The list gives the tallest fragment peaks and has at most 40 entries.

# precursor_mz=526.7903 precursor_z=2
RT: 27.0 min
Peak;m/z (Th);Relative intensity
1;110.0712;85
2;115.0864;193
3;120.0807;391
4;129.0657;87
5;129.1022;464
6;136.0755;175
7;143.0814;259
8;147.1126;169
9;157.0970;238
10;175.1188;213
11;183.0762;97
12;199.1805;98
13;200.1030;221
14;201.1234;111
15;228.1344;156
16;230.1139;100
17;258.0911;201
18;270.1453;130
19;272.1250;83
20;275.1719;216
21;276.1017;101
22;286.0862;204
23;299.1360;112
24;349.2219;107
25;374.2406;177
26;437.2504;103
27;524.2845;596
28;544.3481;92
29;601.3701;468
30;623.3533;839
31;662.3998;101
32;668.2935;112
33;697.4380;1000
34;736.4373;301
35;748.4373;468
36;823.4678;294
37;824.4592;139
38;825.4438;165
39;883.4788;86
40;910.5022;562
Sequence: AASSLVSYVR
Certainty: near certain
Calculated mass: 1051.5662 Da
Matched intensity: 39%
Backbone bonds with an ion: 7 of 9
Protein: Protein FAM234B (FAM234B, A2RU67)
Protein positions: 94-103
Species: Homo sapiens
Residues the ladder does not order: Y8-V9
Fragment assignments: a(2) at 115.0864 | imm Y at 136.0755 | b(2) at 143.0814 | y(1) at 175.1188 | b(3) at 230.1139 | b(4)-H2O at 299.1360 | y(3) at 437.2504 | y(4) at 524.2845 | y(5) at 623.3533 | y(6) at 736.4373 | y(7) at 823.4678 | y(8) at 910.5022

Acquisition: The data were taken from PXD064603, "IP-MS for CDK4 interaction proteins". The analysed material came from Homo sapiens. Conditions of this sample: strain: HEK-293T; material: cells; genotype: Flag-CDK4 overexpression; treatment: anti-Flag immunoprecipitation; time: 48 h after transfection; extract: Flag M2-agarose pull-down, SDS-PAGE. Protease used: trypsin. Mass spectrometer Orbitrap Fusion Lumos, fragmentation HCD.